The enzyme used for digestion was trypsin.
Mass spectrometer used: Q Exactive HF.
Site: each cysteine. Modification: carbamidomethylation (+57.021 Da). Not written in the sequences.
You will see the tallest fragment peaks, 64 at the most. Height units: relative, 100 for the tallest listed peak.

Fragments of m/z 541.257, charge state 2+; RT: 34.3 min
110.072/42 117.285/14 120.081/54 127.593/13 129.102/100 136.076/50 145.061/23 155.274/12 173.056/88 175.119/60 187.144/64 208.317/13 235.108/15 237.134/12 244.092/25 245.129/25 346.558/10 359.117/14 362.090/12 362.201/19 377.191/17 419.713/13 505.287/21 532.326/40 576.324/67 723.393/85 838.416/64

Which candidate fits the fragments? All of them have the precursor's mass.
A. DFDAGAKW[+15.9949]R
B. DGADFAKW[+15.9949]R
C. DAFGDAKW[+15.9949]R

(B)

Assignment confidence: strong
Identified fragments: b2 at 173.056; y5 at 723.393; y4 at 576.324; y6 at 838.416; y1 at 175.119; imm(F) at 120.081; b3 at 244.092; a2 at 145.061; y3 at 505.287; y5^2 at 362.201; y2 at 377.191; b4 at 359.117; y6^2 at 419.713